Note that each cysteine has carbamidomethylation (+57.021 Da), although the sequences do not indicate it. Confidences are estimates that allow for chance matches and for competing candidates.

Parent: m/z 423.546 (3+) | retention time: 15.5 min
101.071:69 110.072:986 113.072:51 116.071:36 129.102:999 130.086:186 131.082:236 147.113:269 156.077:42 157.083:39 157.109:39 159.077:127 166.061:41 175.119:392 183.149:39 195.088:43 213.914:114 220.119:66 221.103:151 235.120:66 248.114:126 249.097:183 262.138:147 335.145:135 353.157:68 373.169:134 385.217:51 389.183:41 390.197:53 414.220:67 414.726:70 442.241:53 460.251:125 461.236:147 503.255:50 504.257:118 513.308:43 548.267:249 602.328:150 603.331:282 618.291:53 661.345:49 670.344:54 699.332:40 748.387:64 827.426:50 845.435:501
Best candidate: ASQHPSLSAQDK, probability 99%
Elemental formula: C52H85N17O20; Calculated mass: 1267.6157 Da; Matched intensity: 68%; From protein: Uncharacterized protein (DPMN_083582, A0A9D3YCQ3); Measured neutral mass: 1267.616 Da; Order not fixed by the main ion series: A1-S2, Q3-H4
Assignments:
y1: 147.11
y2: 262.14
y3: 390.20
y4: 461.24
y5: 548.27
y6: 661.35
y7: 748.39
y8: 845.44
b2: 159.08
b10 2+: 504.26
y1-H2O: 129.10
y1-NH3: 130.09
y3-NH3: 373.17
y8-H2O: 827.43
y8-H2O 2+: 414.22
a2: 131.08
int(HP): 235.12
int(SQH-H2O): 335.15
int(SQH): 353.16
Q immonium: 101.07
H immonium: 110.07
y8-H2O 2+ M+1: 414.73

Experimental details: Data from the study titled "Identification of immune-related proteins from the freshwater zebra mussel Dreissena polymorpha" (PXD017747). Sample species: Dreissena polymorpha. Protease used: trypsin. Instrument used: Q Exactive HF.